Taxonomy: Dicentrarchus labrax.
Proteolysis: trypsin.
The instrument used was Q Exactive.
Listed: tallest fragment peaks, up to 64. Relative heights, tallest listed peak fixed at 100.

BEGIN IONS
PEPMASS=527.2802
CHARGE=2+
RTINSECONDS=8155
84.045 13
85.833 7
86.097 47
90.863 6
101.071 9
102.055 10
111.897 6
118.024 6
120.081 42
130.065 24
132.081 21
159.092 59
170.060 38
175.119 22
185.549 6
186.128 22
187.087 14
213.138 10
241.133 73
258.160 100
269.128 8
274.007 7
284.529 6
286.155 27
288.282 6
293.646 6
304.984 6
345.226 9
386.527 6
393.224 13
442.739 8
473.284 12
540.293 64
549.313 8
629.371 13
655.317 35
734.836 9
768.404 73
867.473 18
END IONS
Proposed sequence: WVLDFAFR - 99%
Modified residues: none
Error: +1.4 ppm
Backbone bonds with an ion: 6 of 7
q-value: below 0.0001
Protein's organism: Dicentrarchus labrax
Observed mass: 1052.546 Da
Residues whose order the peaks leave open: A6-F7
Peak annotations:
L/I immonium	86.097
F immonium	120.081
W immonium	159.092
y1	175.119
a2	258.160
b2	286.155
y3	393.224
y4	540.293
y5	655.317
y6	768.404
y7	867.473